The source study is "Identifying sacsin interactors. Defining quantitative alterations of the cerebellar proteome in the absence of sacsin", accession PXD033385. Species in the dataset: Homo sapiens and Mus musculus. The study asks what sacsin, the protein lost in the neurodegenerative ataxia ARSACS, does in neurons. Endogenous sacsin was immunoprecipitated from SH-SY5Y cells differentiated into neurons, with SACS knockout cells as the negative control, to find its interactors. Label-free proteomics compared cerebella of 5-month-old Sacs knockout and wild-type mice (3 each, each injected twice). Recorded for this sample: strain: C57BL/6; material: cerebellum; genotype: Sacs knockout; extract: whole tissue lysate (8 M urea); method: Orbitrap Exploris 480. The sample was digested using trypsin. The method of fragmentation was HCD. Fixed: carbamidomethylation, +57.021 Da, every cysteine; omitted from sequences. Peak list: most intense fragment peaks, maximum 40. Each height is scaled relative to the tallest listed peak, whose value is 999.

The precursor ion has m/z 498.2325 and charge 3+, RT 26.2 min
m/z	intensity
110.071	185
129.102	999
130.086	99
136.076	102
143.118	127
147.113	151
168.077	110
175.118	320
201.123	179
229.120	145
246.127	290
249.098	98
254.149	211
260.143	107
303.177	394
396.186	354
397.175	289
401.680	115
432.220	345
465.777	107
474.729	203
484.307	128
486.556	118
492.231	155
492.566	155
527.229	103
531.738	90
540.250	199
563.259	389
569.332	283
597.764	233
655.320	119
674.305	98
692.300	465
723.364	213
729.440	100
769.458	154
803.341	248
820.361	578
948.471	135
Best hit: QGIDMKQEMEQR - 0.99
Mods: none; Molecular formula: C59H101N19O22S2; Mass error: -3.6 ppm; Explained intensity: 56%; Measured neutral mass: 1491.676 Da; Order taken from the database: Q1-I3
Identified fragments: 168.077 b2-H2O | 175.118 y1 | 260.143 internal MK | 303.177 y2 | 396.186 b4-H2O | 397.175 b4-NH3 | 401.680 y6-H2O 2+ | 432.220 y3 | 474.729 y7 2+ | 492.231 p-H2O 3+ | 492.566 p-H2O 3+ 13C | 527.229 b5-H2O | 531.738 y8-NH3 2+ | 540.250 y8 2+ | 563.259 y4 | 597.764 y9 2+ | 655.320 b6-H2O | 692.300 y5 | 803.341 y6-NH3 | 820.361 y6